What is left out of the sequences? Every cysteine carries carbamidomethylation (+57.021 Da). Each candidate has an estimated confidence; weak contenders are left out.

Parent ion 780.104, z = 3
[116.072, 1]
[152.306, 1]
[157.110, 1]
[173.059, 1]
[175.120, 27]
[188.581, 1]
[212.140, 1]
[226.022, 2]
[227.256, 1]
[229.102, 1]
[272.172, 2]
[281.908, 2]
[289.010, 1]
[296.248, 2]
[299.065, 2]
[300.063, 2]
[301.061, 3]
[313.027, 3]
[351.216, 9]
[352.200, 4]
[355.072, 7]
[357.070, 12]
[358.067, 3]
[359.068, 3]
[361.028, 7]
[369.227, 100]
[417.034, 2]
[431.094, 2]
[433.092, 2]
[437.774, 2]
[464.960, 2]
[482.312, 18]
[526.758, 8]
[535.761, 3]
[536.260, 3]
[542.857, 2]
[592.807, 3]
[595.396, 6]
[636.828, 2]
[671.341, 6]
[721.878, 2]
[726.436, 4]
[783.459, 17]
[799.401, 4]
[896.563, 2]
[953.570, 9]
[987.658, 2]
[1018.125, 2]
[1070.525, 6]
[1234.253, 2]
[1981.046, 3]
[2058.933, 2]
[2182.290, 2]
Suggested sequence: APSSQTVGATTSLALGLGMLLPPR (good)
PTMs: none; Molecular formula: C102H176N28O32S; Calculated monoisotopic mass: 2337.2726 Da; Matched intensity: 67%; Bond coverage: 10 of 23; Measured neutral mass: 2337.290 Da
Peak annotations: y1+ (175.120), y2+ (272.172), y3+ (369.227), y4+ (482.312), y5+ (595.396), y6+ (726.436), y7+ (783.459), y9+ (953.570), b7+ (671.341), b9+ (799.401), y1-H2O+ (157.110), y3-H2O+ (351.216), y3-NH3+ (352.200), b12-H2O+ (1070.525)

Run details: Taxonomy: Homo sapiens. The peptides result from digestion with trypsin. Method used for fragmentation: HCD.